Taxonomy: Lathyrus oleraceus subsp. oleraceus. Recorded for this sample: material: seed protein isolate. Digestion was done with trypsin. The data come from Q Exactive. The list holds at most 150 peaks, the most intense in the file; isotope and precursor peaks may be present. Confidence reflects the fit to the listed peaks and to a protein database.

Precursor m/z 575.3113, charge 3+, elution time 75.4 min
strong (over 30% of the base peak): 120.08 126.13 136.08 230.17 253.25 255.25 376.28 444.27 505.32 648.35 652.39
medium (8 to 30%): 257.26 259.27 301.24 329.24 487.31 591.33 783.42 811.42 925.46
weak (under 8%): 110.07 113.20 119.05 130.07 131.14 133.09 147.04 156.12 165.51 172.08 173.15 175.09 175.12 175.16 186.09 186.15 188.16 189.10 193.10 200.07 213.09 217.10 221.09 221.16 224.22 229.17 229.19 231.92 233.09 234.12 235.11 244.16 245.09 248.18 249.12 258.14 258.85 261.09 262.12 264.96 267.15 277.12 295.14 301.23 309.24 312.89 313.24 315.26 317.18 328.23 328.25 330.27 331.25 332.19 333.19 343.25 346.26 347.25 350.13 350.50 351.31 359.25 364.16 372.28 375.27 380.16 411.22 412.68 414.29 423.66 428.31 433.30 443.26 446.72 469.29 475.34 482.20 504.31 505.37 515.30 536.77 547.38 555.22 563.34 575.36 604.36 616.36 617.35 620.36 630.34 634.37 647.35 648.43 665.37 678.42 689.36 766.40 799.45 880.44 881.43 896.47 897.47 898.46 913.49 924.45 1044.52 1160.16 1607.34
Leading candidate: [+229.1629]-VDFGYNFFEK[+229.1629]
Estimated confidence: 99%
Lower-ranked matches: none close
Mods: a TMT 6/10/11-plex tag on the N-terminus and a TMT 6/10/11-plex tag on K10 | Molecular formula: C78[13C]8H120N14[15N]2O21 | Calculated monoisotopic mass: 1722.9023 Da | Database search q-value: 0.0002 | Protein: 60S ribosomal protein L3 (KIW84_065169, A0A9D4WFY5) | Location: 195-204 | Organism: Pisum sativum | Stretches of unproven order: none
Fragment assignments: {"120.08": "F immonium", "126.13": "reporter", "131.14": "reporter", "136.08": "Y immonium", "193.10": "GY-CO internal", "221.09": "GY internal", "230.17": "cleaved tag", "234.12": "NF-CO internal", "244.16": "y(2)-H2O++", "249.12": "FE-CO internal", "262.12": "NF internal", "267.15": "FF-CO internal", "277.12": "FE internal", "295.14": "FF internal", "301.24": "a(1)", "329.24": "b(1)", "359.25": "y(1)-NH3", "376.28": "y(1)", "444.27": "b(2)", "482.20": "FGYN internal", "487.31": "y(2)-H2O", "505.32": "y(2)", "563.34": "a(3)", "591.33": "b(3)", "620.36": "a(4)", "630.34": "b(4)-H2O", "648.35": "b(4)", "652.39": "y(3)", "783.42": "a(5)", "799.45": "y(4)", "811.42": "b(5)", "896.47": "y(5)-NH3", "897.47": "a(6)", "913.49": "y(5)", "925.46": "b(6)"}